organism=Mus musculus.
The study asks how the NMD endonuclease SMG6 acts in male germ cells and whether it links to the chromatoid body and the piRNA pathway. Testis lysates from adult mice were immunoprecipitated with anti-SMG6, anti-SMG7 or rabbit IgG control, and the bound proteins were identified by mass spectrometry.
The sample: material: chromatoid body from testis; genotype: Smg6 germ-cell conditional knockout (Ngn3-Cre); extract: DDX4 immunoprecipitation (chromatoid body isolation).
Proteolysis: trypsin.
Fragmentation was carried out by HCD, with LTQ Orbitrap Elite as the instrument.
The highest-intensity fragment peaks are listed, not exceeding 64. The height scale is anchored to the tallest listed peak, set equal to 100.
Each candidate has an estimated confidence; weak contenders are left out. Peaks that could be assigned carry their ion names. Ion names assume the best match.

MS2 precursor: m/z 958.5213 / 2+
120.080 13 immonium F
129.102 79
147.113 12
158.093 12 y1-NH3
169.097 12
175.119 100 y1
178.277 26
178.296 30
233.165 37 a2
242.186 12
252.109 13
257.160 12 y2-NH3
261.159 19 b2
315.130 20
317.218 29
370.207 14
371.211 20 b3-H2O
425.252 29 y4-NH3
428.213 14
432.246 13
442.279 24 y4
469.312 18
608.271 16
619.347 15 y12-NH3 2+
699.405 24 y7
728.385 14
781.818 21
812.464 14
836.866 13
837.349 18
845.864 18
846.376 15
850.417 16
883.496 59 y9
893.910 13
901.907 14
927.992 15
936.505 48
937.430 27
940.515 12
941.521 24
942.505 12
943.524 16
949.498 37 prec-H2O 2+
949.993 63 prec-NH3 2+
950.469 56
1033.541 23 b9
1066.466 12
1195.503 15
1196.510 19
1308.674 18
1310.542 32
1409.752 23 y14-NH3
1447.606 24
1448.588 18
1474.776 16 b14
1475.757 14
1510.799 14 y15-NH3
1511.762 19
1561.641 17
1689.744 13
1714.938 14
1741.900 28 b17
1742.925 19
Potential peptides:
- FIQTTANTRPSVSAPAVR | 90%
Mods: none
Monoisotopic mass: 1915.0276 Da
Precursor error: +0.3 ppm
Share of listed intensity explained: 38%
Bonds covered: 5 of 17
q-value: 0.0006
Residues whose order the peaks leave open: F1-I2, Q3-R9, P10-S11, V12-A14, P15-V17